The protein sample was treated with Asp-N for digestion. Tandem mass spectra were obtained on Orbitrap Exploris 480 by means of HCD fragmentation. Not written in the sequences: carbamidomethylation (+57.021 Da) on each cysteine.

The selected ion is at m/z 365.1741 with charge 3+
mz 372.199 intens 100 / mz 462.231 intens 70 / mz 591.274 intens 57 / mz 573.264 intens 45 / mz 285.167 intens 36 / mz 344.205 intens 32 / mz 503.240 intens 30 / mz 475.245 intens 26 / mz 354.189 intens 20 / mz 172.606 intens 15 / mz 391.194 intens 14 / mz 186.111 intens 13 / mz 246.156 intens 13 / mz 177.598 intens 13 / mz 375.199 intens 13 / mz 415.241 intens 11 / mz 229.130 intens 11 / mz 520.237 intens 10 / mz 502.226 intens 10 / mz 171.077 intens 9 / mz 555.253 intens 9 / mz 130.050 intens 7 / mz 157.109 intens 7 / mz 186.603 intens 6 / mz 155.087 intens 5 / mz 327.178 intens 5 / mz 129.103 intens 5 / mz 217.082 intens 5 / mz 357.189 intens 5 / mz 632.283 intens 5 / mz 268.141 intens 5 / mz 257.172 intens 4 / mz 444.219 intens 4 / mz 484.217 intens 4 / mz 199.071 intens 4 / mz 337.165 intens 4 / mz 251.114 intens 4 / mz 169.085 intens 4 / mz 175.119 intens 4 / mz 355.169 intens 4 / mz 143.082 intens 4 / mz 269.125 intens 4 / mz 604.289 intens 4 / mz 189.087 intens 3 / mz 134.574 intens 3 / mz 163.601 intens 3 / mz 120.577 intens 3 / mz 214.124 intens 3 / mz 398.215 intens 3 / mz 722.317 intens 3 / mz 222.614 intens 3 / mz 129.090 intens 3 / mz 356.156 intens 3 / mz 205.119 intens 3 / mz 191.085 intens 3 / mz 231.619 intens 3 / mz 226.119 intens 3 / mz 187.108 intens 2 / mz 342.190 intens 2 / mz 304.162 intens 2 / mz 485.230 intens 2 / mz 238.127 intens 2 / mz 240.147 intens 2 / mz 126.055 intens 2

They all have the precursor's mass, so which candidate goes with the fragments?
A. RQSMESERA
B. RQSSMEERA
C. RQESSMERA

Candidate A. How many b and y ions match? 11 for A, 6 for B and 3 for C.

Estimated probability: 0.99
Matched peaks: b_2-NH3²⁺ 134.574, b_3-H2O²⁺ 177.598, b_3²⁺ 186.603, b_3²⁺ M+1 187.108, internal ES-CO 189.087, internal ES-H2O 199.071, internal ES 217.082, y_4-H2O²⁺ 222.614, y_2-NH3 229.130, y_4²⁺ 231.619, y_2 246.156, a_2 257.172, b_2-NH3 268.141, b_2 285.167, a_3 344.205, b_3-H2O 354.189, b_3-NH3 355.169, y_3-H2O 357.189, b_3 372.199, y_3 375.199, y_4-H2O 444.219, y_4 462.231, a_4 475.245, b_4-H2O 485.230, internal ESER 502.226, b_4 503.240, y_5-H2O 573.264, y_5 591.274, a_5 604.289, b_5 632.283, y_6 722.317